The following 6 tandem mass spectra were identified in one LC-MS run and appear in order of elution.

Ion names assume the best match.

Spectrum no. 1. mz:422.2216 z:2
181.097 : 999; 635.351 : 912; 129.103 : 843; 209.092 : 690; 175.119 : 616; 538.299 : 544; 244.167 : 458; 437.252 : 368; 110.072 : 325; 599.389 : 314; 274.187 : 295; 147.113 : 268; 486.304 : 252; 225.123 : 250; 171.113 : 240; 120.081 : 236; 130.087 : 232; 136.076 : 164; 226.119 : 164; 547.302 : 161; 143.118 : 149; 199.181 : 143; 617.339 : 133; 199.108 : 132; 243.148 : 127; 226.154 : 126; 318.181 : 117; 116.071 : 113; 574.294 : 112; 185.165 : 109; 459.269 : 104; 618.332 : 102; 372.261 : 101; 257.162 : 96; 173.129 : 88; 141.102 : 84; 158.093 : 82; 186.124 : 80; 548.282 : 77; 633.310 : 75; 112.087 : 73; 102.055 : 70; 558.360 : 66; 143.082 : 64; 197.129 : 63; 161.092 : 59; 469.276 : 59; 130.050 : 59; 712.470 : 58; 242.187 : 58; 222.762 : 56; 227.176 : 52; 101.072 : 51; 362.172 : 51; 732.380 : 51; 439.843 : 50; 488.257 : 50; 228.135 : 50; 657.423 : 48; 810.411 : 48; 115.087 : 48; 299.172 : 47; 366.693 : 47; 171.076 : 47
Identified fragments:
- 101.072: imm(Q)
- 112.087: imm(R-NH3)
- 136.076: imm(Y)
- 158.093: y1-NH3
- 171.113: internal PT-CO
- 175.119: y1
- 181.097: a2
- 199.108: internal PT
- 209.092: b2
- 257.162: y2-NH3
- 274.187: y2
- 318.181: y5^2+
- 362.172: internal PTY
- 437.252: y3
- 538.299: y4
- 617.339: y5-H2O
- 635.351: y5
Candidate: (-17.03)-QPPTYVR
Posterior probability: 99%
Matched intensity: 47% | Protein: Lipase maturation factor 2 (LMF2, Q9BU23) | Species: Homo sapiens

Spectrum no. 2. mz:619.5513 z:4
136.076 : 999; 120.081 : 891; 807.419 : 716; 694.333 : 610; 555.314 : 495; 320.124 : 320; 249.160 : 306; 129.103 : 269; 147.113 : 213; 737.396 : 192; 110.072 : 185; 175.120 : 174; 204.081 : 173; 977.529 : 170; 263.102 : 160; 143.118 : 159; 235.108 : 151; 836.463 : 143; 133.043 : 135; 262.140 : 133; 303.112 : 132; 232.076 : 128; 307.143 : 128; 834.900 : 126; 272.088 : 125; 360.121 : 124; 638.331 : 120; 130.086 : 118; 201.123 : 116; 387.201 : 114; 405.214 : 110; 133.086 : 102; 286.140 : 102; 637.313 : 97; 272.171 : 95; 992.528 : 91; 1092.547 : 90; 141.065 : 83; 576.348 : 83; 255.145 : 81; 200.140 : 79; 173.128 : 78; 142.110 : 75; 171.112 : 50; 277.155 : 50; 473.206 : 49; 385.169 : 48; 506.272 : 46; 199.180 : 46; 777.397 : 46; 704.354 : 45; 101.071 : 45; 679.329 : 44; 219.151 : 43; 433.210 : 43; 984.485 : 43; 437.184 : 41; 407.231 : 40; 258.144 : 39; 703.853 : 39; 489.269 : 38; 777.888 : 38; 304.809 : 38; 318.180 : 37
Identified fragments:
- 110.072: imm(H)
- 120.081: imm(F)
- 129.103: y1-H2O
- 130.086: y1-NH3
- 133.043: imm(C(cam))
- 136.076: imm(Y)
- 147.113: y1
- 249.160: a2
- 262.140: y2
- 277.155: b2
- 303.112: internal C(+57.02)AA
- 437.184: b3
- 489.269: y4
- 703.853: y11^2+
- 704.354: y11^2+ iso1
- 777.397: y12^2+
- 834.900: y13^2+
- 992.528: y8
Candidate: YLC(+57.02)AANIDFYNHLDKFNIDK at M+1
Posterior probability: 85%
Matched intensity: 39% | Protein: Glycogen [starch] synthase, liver (GYS2, P54840) | Species: Homo sapiens

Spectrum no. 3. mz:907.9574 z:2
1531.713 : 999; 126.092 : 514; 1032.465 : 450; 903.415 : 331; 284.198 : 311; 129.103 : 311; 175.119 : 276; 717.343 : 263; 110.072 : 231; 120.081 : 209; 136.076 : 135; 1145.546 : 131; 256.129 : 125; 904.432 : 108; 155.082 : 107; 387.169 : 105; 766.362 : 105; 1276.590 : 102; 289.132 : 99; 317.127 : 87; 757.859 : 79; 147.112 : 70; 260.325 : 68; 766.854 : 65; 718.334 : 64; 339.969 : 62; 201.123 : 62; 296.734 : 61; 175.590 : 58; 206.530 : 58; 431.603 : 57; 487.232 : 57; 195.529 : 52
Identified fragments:
- 155.082: internal PG
- 175.119: y1
- 256.129: internal PGT
- 284.198: b2
- 387.169: internal PGTM
- 717.343: y6
- 766.362: y13^2+
- 903.415: y7
- 1032.465: y8
- 1145.546: y9
- 1276.590: y10
- 1531.713: y13
Candidate: (+42.01)-LKPGTMIEWGNNWAR
Posterior probability: 99%
Matched intensity: 57% | Protein: Protein NipSnap homolog 1 (NIPSNAP1, Q9BPW8) | Species: Homo sapiens

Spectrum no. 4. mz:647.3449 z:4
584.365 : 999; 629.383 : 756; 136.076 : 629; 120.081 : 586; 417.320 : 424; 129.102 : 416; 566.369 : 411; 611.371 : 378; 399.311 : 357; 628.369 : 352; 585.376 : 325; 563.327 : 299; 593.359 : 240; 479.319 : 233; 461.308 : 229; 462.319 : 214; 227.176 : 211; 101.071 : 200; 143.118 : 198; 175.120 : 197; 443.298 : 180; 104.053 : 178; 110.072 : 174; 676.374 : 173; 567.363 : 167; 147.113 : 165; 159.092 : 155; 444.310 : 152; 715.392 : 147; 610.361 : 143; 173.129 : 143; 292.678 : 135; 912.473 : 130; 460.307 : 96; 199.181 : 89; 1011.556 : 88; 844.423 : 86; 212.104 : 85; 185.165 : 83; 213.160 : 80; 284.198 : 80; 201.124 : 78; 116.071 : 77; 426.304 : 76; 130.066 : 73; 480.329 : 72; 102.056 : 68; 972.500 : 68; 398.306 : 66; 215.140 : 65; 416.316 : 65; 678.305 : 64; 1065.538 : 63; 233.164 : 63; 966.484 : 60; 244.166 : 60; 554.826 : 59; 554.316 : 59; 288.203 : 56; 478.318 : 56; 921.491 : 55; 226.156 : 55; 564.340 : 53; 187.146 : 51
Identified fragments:
- 101.071: imm(Q)
- 102.056: imm(E)
- 104.053: imm(M)
- 120.081: imm(F)
- 136.076: imm(Y)
- 175.120: y1
- 226.156: b2
- 288.203: y2
- 292.678: y5^2+
- 676.374: b12^2+
- 715.392: y6
- 844.423: y7
- 972.500: y8
Candidate: KPKPNPNLLFSDVYQEMPAQLR at M+1
Posterior probability: 90%
Matched intensity: 22% | Protein: 2-oxoisovalerate dehydrogenase subunit alpha, mitochondrial (BCKDHA, P12694) | Species: Homo sapiens

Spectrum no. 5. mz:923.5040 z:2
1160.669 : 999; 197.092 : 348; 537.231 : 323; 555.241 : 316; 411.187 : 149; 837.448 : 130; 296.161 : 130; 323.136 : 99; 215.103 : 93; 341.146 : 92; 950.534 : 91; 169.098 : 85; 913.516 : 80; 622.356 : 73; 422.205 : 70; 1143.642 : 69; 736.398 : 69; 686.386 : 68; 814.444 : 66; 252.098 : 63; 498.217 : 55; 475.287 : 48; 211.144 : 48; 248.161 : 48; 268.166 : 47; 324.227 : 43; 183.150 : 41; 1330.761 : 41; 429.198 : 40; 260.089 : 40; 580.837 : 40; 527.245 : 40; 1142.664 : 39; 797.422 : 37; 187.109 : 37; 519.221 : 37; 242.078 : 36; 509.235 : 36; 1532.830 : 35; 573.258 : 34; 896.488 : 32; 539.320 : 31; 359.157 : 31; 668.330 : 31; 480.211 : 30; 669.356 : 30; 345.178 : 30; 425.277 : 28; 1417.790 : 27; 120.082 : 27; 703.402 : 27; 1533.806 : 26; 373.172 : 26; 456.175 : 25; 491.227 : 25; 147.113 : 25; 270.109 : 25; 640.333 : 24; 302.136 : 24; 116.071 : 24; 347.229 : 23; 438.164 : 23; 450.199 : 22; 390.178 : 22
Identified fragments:
- 116.071: a1
- 120.082: imm(F)
- 147.113: y1
- 183.150: internal IP-CO
- 187.109: a2
- 197.092: b2-H2O
- 211.144: internal IP
- 215.103: b2
- 242.078: internal DSG-H2O
- 248.161: y2
- 260.089: internal DSG
- 268.166: internal GIP
- 296.161: b3-H2O
- 302.136: internal VDS
- 324.227: internal IPL
- 347.229: y3
- 359.157: internal VDSG
- 373.172: internal AVDS
- 390.178: internal NFQ
- 411.187: b4-H2O
- 425.277: internal PLLT
- 429.198: b4
- 475.287: y4
- 491.227: internal TNFQ
- 498.217: b5-H2O
- 539.320: internal PLLTN
- 555.241: b6-H2O
- 573.258: b6
- 580.837: y10^2+
- 622.356: y5
- 668.330: b7-H2O
- 686.386: internal PLLTNF
- 736.398: y6
- 837.448: y7
- 950.534: y8
- 1142.664: y10-H2O
- 1143.642: y10-NH3
- 1160.669: y10
- 1330.761: y12
- 1417.790: y13
- 1532.830: y14
Candidate: (+42.01)-TAVDSGIPLLTNFQVTK
Posterior probability: 99%
Matched intensity: 73% | Protein: Carbamoyl-phosphate synthase [ammonia], mitochondrial (CPS1, P31327) | Species: Homo sapiens

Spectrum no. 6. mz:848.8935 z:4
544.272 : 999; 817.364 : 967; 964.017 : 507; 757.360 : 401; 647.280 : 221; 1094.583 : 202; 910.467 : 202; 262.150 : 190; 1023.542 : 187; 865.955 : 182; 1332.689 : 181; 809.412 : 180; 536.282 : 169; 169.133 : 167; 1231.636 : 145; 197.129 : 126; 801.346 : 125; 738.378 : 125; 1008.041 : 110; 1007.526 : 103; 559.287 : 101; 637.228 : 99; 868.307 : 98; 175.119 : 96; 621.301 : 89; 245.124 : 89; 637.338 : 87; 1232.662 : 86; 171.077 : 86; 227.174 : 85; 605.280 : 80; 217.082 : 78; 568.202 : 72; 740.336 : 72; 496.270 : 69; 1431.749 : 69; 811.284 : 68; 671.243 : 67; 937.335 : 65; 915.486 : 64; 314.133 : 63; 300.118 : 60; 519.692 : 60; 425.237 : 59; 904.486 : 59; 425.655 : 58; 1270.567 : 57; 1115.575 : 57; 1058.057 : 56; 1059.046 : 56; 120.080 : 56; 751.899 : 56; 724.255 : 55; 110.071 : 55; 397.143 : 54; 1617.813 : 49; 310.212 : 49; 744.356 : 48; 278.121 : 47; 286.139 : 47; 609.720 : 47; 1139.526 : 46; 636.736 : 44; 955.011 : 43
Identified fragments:
- 110.071: imm(H)
- 175.119: y1
- 286.139: internal TSP
- 310.212: internal PVI
- 425.237: internal PVID
- 536.282: y4
- 637.338: y5
- 738.378: y6
- 751.899: y14^2+
- 809.412: y7
- 865.955: y16^2+
- 910.467: y8
- 915.486: y17^2+
- 955.011: y18-H2O^2+
- 964.017: y18^2+
- 1007.526: y19^2+
- 1023.542: y9
- 1058.057: y20^2+
- 1094.583: y10
- 1115.575: y21^2+
- 1231.636: y11
- 1332.689: y12
- 1431.749: y13
- 1617.813: y15
Candidate: (+43.01)-M(+15.99)ETYC(+57.02)SSGSTDTSPVIDAVTHALTATTPYTR
Posterior probability: 90%
Matched intensity: 35% | Protein: D-beta-hydroxybutyrate dehydrogenase, mitochondrial (BDH1, Q02338) | Species: Homo sapiens

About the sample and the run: The biological source of the sample is Homo sapiens. The sample: material: liver tissue; method: LC-MS/MS, Q Exactive HF. Enzyme: trypsin. Which fragmentation method? HCD.